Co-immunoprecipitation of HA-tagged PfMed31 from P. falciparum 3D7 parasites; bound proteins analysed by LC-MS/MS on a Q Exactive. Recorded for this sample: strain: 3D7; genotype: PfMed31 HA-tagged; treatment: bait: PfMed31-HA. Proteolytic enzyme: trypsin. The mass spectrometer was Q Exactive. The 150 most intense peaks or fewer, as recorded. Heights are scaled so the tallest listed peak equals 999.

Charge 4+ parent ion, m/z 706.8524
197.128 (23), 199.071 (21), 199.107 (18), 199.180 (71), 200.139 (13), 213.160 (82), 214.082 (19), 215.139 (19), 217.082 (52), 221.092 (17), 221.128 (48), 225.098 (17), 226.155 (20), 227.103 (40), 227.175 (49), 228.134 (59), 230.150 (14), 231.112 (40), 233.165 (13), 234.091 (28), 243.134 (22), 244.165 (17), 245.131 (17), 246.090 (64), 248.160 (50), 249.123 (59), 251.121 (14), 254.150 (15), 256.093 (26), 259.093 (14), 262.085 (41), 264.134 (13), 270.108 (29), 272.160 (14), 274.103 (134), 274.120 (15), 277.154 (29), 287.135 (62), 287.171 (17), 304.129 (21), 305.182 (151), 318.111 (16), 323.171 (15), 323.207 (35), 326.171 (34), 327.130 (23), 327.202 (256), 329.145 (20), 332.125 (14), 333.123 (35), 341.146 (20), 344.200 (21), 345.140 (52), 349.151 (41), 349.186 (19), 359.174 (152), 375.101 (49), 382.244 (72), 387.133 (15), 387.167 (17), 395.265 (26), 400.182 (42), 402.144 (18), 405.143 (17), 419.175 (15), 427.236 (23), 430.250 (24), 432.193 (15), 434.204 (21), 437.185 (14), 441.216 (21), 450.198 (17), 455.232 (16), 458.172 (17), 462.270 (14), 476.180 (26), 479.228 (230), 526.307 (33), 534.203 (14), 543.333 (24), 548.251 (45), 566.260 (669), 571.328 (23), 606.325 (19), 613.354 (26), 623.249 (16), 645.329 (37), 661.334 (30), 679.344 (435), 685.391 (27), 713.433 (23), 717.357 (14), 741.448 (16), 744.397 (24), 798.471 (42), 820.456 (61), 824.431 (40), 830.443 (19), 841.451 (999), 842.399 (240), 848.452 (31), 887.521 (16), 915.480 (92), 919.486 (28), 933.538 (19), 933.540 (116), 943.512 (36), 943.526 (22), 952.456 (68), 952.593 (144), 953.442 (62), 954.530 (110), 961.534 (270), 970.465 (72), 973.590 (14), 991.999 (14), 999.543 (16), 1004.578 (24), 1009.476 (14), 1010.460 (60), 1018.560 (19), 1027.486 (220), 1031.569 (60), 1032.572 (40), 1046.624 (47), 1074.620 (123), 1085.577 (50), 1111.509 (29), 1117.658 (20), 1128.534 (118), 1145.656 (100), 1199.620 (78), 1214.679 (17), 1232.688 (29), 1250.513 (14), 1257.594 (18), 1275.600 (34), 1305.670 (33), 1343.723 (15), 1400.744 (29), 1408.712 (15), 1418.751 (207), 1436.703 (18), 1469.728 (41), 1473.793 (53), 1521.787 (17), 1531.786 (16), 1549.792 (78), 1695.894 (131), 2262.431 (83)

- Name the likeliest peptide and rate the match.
  YGKKEELIIASEGMFTGQYISC[+71.0371]GTK
ID confidence: 0.90
Runners-up: none close

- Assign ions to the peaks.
  248.160 -> y2, 305.182 -> y3, 479.228 -> y4, 566.260 -> y5, 679.344 -> y6, 842.399 -> y7, 970.465 -> y8, 1027.486 -> y9, 1128.534 -> y10, 1275.600 -> y11, 221.092 -> b2, 349.186 -> b3, 606.325 -> b5, 848.452 -> b7, 961.534 -> b8, 1074.620 -> b9, 1145.656 -> b10, 1232.688 -> b11, 1418.751 -> b13, 1549.792 -> b14, 991.999 -> b18^2, 230.150 -> y2-18, 287.171 -> y3-18, 231.112 -> y4-18^2, 548.251 -> y5-18, 661.334 -> y6-18, 952.456 -> y8-18, 953.442 -> y8-17, 1009.476 -> y9-18, 1010.460 -> y9-17, 1111.509 -> y10-17, 1257.594 -> y11-18, 717.357 -> b6-18, 830.443 -> b7-18, 943.526 -> b8-18, 1214.679 -> b11-18, 1343.723 -> b12-18, 1400.744 -> b13-18, 1531.786 -> b14-18, 820.456 -> a7, 933.540 -> a8, 1046.624 -> a9, 1117.658 -> a10, 1521.787 -> a14, 199.071 -> internal-SE-18, 199.180 -> internal-LI-28, 215.139 -> internal-EL-28, 217.082 -> internal-SE, 221.128 -> internal-FT-28, 227.175 -> internal-LI, 234.091 -> internal-SC[+71.0371]-28, 243.134 -> internal-EL, 249.123 -> internal-FT, 254.150 -> internal-IAS-18, 256.093 -> internal-SEG-18, 259.093 -> internal-EE, 262.085 -> internal-SC[+71.0371], 272.160 -> internal-IAS, 274.103 -> internal-SEG, 277.154 -> internal-YI, 287.135 -> internal-TGQ, 318.111 -> internal-EGM, 333.123 -> internal-C[+71.0371]GT, 345.140 -> internal-ASEG, 349.151 -> internal-GQY, 405.143 -> internal-SEGM, 432.193 -> internal-ISC[+71.0371]G, 434.204 -> internal-FTGQ, 437.185 -> internal-GMFT, 450.198 -> internal-TGQY